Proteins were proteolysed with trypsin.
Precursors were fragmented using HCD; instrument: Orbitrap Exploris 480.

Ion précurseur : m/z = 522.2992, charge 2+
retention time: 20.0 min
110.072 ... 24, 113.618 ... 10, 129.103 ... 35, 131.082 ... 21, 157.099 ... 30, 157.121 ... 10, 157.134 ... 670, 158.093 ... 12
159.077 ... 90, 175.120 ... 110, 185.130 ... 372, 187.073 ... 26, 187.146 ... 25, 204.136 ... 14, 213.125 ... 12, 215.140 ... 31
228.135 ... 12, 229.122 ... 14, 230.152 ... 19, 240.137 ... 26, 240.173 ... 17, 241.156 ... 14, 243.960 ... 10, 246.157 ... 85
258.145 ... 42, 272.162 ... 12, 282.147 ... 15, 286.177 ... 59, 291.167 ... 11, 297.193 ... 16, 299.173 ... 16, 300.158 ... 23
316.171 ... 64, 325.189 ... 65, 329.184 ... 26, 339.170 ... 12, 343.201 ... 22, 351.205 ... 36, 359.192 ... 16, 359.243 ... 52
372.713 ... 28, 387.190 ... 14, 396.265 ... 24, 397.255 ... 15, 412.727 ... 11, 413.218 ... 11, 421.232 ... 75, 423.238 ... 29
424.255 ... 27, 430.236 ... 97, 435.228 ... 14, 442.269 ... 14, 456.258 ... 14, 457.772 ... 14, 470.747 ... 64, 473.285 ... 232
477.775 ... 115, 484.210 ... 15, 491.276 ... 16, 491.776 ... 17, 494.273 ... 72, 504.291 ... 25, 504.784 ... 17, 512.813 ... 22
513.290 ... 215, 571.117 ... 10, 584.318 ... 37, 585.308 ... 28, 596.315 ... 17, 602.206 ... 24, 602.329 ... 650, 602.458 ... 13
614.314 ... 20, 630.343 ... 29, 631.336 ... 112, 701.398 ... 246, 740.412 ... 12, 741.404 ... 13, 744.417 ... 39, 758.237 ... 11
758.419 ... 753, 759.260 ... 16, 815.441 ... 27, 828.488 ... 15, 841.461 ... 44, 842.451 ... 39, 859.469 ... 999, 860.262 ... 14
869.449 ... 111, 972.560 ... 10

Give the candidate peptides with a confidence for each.
ALTGVENLAR
P(correct): 99%

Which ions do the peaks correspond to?
129.103 int(GV-CO) | 131.082 int(TG-CO) | 157.099 int(GV) | 157.134 a2 | 158.093 y1-NH3 | 159.077 int(TG) | 175.120 y1 | 185.130 b2 | 187.146 int(LT-CO) | 215.140 int(LT) | 228.135 int(NL) | 229.122 int(VE) | 240.137 int(TGV-H2O) | 246.157 y2 | 258.145 int(TGV) | 272.162 int(LTG) | 286.177 b3 | 299.173 int(NLA) | 325.189 b4-H2O | 343.201 b4 | 351.205 y6^2 | 359.243 y3 | 387.190 int(TGVE) | 421.232 y8-H2O^2 | 424.255 b5-H2O | 430.236 y8^2 | 442.269 b5 | 456.258 y4-NH3 | 473.285 y4 | 477.775 y9-H2O^2 | 513.290 prec-H2O^2 | 584.318 y5-H2O | 585.308 y5-NH3 | 602.329 y5 | 701.398 y6 | 740.412 y7-H2O | 758.419 y7 | 841.461 y8-H2O | 859.469 y8 | 972.560 y9
Further peaks fit a co-eluting peptide: EGLLHATFR, 2+, precursor 522.29. Ions: 187.073 b2 | 300.158 b3 | 423.238 y3 | 494.273 y4 | 631.336 y5 | 744.417 y6